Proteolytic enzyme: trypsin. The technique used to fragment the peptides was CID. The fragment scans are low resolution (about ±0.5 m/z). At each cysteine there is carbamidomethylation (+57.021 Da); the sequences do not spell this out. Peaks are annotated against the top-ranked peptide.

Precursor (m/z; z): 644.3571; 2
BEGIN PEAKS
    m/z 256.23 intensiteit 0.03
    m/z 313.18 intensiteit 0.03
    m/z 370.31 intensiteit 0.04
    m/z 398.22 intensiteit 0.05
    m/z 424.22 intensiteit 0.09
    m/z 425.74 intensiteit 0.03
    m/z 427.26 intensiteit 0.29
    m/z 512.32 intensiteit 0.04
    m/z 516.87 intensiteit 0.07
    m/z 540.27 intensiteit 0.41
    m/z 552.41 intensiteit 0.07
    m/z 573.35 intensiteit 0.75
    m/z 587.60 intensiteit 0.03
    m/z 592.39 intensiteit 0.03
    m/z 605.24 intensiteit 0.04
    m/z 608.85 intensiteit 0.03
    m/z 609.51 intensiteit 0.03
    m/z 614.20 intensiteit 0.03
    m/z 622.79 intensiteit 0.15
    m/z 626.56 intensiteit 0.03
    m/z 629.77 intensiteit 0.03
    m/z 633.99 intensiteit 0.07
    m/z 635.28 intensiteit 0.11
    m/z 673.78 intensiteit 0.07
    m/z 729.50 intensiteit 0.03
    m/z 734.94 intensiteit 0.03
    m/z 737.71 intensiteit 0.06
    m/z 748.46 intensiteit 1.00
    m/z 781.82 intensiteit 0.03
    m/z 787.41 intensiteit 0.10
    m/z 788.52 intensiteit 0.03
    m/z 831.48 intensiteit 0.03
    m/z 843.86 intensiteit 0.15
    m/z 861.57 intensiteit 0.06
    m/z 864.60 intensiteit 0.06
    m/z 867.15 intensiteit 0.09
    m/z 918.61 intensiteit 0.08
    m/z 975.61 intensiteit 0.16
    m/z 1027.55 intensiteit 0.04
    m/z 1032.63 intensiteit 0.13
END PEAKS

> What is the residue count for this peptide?
Peptide length = 14 residues.

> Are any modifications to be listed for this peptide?
Yes. Modification list: carbamylation on the N-terminus.

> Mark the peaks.
424.22 y4+, 552.41 y6+ +GA, 748.46 y8+ +PV, 861.57 y9+ +L, 918.61 y10+ +G, 975.61 y11+ +G, 1032.63 y12+ +G, 516.87 y12++, 573.35 y13++ +I, 256.23 b2+ +[+43.0058]-VI, 313.18 b3+ +G, 370.31 b4+ +G, 427.26 b5+ +G, 540.27 b6+ +L, 864.60 b10+, 1027.55 b11+ +Y, 512.32 a6+, 609.51 a7+, 635.28 parent-H2O++

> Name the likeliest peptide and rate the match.
  [+43.0058]-VIGGGLPVGAYGGK (90%)